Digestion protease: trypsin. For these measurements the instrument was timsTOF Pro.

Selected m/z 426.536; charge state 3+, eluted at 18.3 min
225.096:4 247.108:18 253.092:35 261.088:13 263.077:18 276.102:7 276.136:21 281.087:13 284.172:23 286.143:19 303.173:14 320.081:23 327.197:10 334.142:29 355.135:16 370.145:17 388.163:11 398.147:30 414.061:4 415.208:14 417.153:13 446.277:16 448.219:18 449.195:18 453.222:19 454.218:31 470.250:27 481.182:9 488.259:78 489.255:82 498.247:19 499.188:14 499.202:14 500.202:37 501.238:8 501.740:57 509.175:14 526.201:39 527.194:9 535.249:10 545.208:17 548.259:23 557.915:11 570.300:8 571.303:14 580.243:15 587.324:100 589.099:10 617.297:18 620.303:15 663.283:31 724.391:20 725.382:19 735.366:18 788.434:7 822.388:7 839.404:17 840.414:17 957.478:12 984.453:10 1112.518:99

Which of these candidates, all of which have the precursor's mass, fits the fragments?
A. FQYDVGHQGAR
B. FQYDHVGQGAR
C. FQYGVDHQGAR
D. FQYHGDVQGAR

B: FQYDHVGQGAR. Matched b and y ion counts: 5 for A, 7 for B, 4 for C and 4 for D.

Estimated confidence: 99%
Annotation: 276.136 b2; 303.173 y3; 488.259 y5; 501.740 y9^2; 570.300 y6-NH3; 587.324 y6; 724.391 y7; 822.388 y8-NH3; 839.404 y8; 840.414 y8 iso1; 984.453 y9-H2O; 1112.518 y10-H2O